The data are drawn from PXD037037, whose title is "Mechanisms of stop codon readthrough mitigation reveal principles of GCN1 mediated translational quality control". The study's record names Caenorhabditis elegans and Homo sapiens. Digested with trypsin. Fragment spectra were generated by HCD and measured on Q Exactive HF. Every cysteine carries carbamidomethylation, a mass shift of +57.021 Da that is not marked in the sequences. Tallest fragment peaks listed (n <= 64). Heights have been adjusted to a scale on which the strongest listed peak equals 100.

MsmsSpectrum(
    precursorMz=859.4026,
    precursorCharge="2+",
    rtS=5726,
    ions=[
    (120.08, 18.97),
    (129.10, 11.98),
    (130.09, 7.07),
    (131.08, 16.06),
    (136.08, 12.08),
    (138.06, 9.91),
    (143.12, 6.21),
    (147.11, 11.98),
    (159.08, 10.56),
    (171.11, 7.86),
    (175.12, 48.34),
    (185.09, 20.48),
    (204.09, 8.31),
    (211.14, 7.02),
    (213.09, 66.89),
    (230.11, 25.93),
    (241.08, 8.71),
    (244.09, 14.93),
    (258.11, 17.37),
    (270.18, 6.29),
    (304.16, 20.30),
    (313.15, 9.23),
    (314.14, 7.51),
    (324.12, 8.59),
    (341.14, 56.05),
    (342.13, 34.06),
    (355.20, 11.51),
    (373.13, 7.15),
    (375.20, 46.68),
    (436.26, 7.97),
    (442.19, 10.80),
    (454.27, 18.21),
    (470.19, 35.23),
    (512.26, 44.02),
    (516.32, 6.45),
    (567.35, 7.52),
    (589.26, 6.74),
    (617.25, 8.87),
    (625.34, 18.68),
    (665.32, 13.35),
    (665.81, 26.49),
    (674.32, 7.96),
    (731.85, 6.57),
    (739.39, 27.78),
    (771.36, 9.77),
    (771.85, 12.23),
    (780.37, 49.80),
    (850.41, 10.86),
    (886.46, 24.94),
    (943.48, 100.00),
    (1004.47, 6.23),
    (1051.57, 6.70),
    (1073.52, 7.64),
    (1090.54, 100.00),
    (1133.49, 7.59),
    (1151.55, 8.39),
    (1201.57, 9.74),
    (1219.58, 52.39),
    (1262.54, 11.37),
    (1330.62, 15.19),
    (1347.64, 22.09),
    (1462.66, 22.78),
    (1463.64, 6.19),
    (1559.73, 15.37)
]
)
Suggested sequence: GTPDQEFGFNLHAER (confidence 99%)
Modified residues: none; Calculated mass: 1716.7856 Da; Precursor error: +2.9 ppm; Share of listed intensity explained: 79%; Bond coverage: 13 of 14; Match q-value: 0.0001; Protein match: Na(+)/H(+) exchange regulatory cofactor-like protein nrfl-1 (nrfl-1, G5EDM4); Position in protein: 149-163
Annotated peaks: 120.08: imm F | 131.08: a(2)+ | 159.08: b(2)+ | 175.12: y(1)+ | 185.09: PD-CO internal | 213.09: PD internal | 230.11: QE-CO internal | 244.09: DQ internal | 258.11: QE internal | 304.16: y(2)+ | 314.14: TPD internal | 341.14: PDQ internal | 375.20: y(3)+ | 442.19: TPDQ internal | 470.19: PDQE internal | 512.26: y(4)+ | 617.25: PDQEF internal | 625.34: y(5)+ | 665.32: y(11)-H2O++ | 665.81: y(11)-NH3++ | 674.32: y(11)++ | 731.85: y(12)++ | 739.39: y(6)+ | 771.36: y(13)-H2O++ | 771.85: y(13)-NH3++ | 780.37: y(13)++ | 886.46: y(7)+ | 943.48: y(8)+ | 1073.52: y(9)-NH3+ | 1090.54: y(9)+ | 1201.57: y(10)-H2O+ | 1219.58: y(10)+ | 1330.62: y(11)-NH3+ | 1347.64: y(11)+ | 1462.66: y(12)+ | 1559.73: y(13)+